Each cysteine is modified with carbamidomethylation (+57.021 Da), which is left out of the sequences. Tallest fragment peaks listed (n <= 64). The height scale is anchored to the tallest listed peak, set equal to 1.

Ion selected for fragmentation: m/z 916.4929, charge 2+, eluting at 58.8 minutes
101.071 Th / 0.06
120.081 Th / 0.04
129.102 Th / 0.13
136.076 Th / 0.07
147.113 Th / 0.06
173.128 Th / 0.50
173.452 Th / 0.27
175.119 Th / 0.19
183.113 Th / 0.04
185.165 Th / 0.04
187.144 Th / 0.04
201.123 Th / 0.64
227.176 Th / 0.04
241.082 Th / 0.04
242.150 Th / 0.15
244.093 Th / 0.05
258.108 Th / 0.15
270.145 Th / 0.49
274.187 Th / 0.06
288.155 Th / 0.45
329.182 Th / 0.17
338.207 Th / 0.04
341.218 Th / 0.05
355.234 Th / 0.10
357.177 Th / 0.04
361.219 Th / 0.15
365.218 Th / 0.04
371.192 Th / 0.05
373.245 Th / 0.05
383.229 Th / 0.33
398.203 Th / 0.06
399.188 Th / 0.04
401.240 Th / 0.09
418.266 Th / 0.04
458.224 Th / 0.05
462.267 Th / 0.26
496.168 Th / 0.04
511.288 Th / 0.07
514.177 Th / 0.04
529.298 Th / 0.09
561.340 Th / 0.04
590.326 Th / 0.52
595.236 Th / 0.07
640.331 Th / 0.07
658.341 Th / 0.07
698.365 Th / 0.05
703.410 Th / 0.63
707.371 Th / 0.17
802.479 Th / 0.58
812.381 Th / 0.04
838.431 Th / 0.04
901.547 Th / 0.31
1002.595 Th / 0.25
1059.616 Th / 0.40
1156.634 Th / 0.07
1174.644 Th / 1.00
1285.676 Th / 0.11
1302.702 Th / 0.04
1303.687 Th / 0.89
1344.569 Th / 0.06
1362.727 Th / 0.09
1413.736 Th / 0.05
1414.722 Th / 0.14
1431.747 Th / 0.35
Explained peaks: 101.071 Q immonium, 173.128 a2, 175.119 y1, 183.113 b2-18, 201.123 b2, 242.150 internal-LQ, 258.108 internal-QE, 270.145 b3-18, 274.187 y2, 288.155 b3, 329.182 internal-SLQ, 341.218 internal-VIQ, 361.219 y3, 371.192 internal-LQE, 373.245 a4, 383.229 b4-18, 401.240 b4, 458.224 internal-SLQE, 462.267 y4, 511.288 b5-18, 529.298 b5, 590.326 y5, 640.331 b6-18, 658.341 b6, 703.410 y6, 707.371 y13-18(2+), 802.479 y7, 812.381 b8-18, 901.547 y8, 1002.595 y9, 1059.616 y10, 1156.634 y11-18, 1174.644 y11, 1285.676 y12-18, 1303.687 y12, 1413.736 y13-18, 1414.722 y13-17, 1431.747 y13
Candidate peptides:
1. SLSLQEN(+0.98)GTVVIQTSVR	99%
Modified residues: deamidation on N7 | Molecular formula: C77H134N22O29 | Calculated mass: 1830.9687 Da | Matched intensity: 86% | Backbone bonds with an ion: 15 of 16 | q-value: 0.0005 | Source protein: Large ribosomal subunit protein uL23 (rplW, A0AA86AQI2) | Residues: 16-32 | Residues the ladder does not order: S1-L2

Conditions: Species in the dataset: Sulfurospirillum multivorans and Sulfurospirillum cavolei NBRC 109482. Experimental condition: material: cells; extract: crude extract, short SDS gel cleanup. Proteolysis: trypsin. Data were collected with HCD fragmentation on Orbitrap Fusion.